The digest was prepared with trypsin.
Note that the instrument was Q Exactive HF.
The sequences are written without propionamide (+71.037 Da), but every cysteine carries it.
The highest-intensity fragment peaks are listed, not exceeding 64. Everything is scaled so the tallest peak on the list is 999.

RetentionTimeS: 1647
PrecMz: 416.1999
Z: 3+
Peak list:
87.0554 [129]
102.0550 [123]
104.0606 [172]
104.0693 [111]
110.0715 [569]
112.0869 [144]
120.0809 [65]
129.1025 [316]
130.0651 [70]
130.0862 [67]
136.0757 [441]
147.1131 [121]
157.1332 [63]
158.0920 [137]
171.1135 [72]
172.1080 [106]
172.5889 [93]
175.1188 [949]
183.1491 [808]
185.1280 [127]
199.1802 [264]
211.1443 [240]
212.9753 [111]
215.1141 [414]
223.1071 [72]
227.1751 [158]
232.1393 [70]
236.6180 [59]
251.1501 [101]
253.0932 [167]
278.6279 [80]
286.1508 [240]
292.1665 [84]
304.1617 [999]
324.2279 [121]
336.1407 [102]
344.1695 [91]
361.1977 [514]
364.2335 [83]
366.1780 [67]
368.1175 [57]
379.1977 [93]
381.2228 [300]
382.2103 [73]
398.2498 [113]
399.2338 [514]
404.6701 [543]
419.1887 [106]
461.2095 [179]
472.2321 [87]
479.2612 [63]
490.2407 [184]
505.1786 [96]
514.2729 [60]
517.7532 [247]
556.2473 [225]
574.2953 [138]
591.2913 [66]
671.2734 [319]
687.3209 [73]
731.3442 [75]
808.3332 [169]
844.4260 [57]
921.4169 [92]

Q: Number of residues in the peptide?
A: Residue count: 9.

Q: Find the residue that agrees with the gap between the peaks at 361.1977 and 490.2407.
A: The spacing comes out at 129.0430. That corresponds to glutamate (E), residue mass 129.0426.

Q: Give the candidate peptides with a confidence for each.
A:
1) KYSYNTEWR 99%

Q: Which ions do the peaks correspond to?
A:
* 87.06 = N immonium
* 102.06 = E immonium
* 112.09 = R-NH3 immonium
* 136.08 = Y immonium
* 158.09 = y1-NH3
* 172.59 = y2-NH3++
* 175.12 = y1
* 236.62 = y3-H2O++
* 292.17 = b2
* 344.17 = y2-NH3
* 361.20 = y2
* 379.20 = b3
* 472.23 = y3-H2O
* 490.24 = y3
* 591.29 = y4
* 687.32 = y5-H2O

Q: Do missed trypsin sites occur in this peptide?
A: 1 found, after K1.